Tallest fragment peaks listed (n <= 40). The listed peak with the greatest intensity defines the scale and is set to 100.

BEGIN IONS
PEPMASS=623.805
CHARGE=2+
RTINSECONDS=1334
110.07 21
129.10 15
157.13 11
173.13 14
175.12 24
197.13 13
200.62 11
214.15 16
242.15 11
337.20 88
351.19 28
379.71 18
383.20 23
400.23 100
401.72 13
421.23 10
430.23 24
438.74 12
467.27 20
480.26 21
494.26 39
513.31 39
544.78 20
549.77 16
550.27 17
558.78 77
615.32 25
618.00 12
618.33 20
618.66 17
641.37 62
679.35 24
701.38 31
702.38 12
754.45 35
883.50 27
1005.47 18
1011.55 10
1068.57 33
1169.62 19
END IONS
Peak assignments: -
Sequence: unassigned
Precursor neutral mass: 1245.595 Da

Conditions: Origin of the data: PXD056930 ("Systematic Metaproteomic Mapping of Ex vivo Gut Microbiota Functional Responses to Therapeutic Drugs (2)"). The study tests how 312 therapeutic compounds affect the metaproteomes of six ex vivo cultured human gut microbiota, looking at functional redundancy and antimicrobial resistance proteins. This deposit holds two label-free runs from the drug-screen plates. Recorded for this sample: organism: human gut metagenome; material: feces (ex vivo cultured gut microbiota). Proteins were subjected to digestion with trypsin. MS2 spectra: HCD, acquired on Orbitrap Exploris 480.